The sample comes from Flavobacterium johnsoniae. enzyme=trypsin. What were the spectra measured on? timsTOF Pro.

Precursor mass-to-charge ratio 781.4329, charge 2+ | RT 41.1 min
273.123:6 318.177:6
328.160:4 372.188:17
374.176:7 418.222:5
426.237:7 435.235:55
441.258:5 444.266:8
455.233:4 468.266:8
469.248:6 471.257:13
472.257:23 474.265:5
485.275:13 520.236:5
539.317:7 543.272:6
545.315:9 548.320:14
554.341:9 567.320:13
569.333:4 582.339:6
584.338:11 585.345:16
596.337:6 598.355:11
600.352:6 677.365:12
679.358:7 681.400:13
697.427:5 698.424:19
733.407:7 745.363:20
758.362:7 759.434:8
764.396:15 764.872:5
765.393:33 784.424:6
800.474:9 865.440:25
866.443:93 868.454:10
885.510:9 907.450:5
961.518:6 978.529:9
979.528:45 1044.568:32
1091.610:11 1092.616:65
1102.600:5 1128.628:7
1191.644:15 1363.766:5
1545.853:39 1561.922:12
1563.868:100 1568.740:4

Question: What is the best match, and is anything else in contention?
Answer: VTGNVLLTSEIPYR, confident

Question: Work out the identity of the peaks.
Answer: [(435.235, "y3"), (548.320, "y4"), (677.365, "y5"), (764.396, "y6"), (865.440, "y7"), (978.529, "y8"), (1091.610, "y9"), (372.188, "b4"), (471.257, "b5"), (584.338, "b6"), (697.427, "b7"), (885.510, "b9"), (567.320, "b6-NH3")]